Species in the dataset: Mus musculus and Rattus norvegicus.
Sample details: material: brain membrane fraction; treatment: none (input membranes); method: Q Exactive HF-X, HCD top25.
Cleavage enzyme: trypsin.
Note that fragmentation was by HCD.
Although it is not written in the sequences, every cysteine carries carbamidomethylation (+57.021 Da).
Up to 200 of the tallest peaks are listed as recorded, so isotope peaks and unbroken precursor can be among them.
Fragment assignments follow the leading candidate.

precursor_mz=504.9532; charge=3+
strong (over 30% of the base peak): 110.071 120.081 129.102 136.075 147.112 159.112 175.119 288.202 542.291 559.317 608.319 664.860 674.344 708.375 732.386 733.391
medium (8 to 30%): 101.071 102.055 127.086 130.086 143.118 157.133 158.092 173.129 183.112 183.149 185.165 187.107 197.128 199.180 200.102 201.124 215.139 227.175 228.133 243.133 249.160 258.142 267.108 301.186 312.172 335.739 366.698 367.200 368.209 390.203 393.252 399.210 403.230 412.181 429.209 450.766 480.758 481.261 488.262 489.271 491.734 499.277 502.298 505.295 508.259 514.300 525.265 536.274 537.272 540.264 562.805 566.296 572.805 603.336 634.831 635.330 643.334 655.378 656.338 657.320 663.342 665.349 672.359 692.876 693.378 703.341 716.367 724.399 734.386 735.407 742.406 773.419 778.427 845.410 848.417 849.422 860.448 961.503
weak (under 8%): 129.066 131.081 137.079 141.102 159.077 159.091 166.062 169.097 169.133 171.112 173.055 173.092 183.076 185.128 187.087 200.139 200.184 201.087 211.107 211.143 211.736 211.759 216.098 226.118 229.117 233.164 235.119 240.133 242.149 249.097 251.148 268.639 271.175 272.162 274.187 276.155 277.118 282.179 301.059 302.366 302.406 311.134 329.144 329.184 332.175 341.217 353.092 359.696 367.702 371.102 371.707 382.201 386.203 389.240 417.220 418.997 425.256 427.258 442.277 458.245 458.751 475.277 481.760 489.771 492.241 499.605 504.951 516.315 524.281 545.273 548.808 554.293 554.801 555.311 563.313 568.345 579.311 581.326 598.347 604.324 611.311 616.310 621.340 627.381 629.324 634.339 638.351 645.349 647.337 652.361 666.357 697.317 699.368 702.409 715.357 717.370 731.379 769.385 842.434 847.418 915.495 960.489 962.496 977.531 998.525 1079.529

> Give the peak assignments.
* 147.112 = y1
* 276.155 = y2
* 389.240 = y3
* 665.349 = y5
* 778.427 = y6
* 915.495 = y7
* 458.245 = y7++
* 579.311 = y9++
* 643.334 = y10++
* 692.876 = y11++
* 598.347 = b5
* 735.407 = b6
* 368.209 = b6++
* 977.531 = b8
* 489.271 = b8++
* 562.805 = b9++
* 129.102 = y1-H2O
* 130.086 = y1-NH3
* 258.142 = y2-H2O
* 647.337 = y5-H2O
* 634.339 = y10-H2O++
* 634.831 = y10-NH3++
* 211.143 = b2-NH3
* 581.326 = b5-NH3
* 359.696 = b6-NH3++
* 960.489 = b8-NH3
* 480.758 = b8-NH3++
* 554.293 = b9-NH3++
* 499.277 = prec-NH3+++
* 504.951 = prec+++
* 101.071 = imm(Q)
* 102.055 = imm(E)
* 110.071 = imm(H)
* 120.081 = imm(F)
* 458.751 = y7++ iso1
* 481.261 = b8-NH3++ iso1
* 481.760 = b8-NH3++ iso2
* 489.771 = b8++ iso1
* 499.605 = prec-NH3+++ iso1
* 554.801 = b9-NH3++ iso1
* 563.313 = b9++ iso1
* 666.357 = y5 iso1
* 693.378 = y11++ iso1

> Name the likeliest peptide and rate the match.
KVQLEHLEFLEK
Certainty: 99%
Competing matches: -
Apparently also in the isolation window: LLEAQVATGGIIDPVHSHR (4+, m/z 504.03): y1 175.119, b2 227.175, y2 312.172, y3 399.210, b4 427.258, b5 555.311, y5 635.330, y6 732.386, y7 847.418